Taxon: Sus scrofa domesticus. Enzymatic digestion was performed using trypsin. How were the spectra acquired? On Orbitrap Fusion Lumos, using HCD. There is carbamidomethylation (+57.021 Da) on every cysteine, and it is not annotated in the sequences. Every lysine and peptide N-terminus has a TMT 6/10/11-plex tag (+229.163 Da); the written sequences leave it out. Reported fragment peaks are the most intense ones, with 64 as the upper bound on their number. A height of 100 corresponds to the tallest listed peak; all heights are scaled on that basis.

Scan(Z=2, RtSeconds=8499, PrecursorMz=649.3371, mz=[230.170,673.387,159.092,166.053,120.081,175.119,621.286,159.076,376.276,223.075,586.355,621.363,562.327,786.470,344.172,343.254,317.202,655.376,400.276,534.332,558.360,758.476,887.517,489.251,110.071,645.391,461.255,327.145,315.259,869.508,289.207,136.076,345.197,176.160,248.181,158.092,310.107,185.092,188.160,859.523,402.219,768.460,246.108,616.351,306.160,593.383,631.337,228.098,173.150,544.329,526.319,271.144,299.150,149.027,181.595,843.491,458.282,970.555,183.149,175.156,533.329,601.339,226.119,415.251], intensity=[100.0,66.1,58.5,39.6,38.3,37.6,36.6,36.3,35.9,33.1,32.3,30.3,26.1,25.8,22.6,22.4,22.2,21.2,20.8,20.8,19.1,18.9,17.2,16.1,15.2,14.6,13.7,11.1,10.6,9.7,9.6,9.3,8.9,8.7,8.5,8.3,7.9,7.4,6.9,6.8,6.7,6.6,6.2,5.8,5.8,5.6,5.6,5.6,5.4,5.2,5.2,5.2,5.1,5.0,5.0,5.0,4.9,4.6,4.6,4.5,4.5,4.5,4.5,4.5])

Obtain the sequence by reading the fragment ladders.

The precursor is at m/z 649.3371, its charge is 2+, and its neutral mass is 1296.660 Da.

Series: y; read from: C-terminus; start: water plus a proton (19.018):
y1 166.053: +147.035 = M(+15.99)
y2 223.075: +57.022 = G
y3 310.107: +87.032 = S
Gap between the last y ion and the whole peptide (MH+): 987.56 = a stretch of undetermined residues

b series read N-terminus first; origin at a proton (1.007):
b1 343.254: +342.247 = L/I with the terminal +229.16
b2 400.276: +57.022 = G
b3 586.355: +186.079 = W
b4 673.387: +87.032 = S
b5 786.470: +113.083 = L/I
b6 887.517: +101.047 = T

Across the two ladders, b 887.517 to the complement of y 310.107: 101.05 = T

For the matched peptide, IGWSLTTSGM[+15.9949], the calculated mass is 1296.659 Da. Caveat: nothing in these steps tells L from I.

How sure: confident
Interpreted peaks: intact tag (230.17), b4+ (673.39), immonium W (159.09), y1+ (166.05), y2-CH4SO+ (159.08), y2+ (223.08), b3+ (586.36), b5+ (786.47), b1+ (343.25), b4-H2O+ (655.38), b2+ (400.28), a3+ (558.36), a5+ (758.48), b6+ (887.52), a4+ (645.39), a1+ (315.26), b6-H2O+ (869.51), y3+ (310.11), a6+ (859.52), b5-H2O+ (768.46), y3-CH4SO+ (246.11), b7-H2O+ (970.56)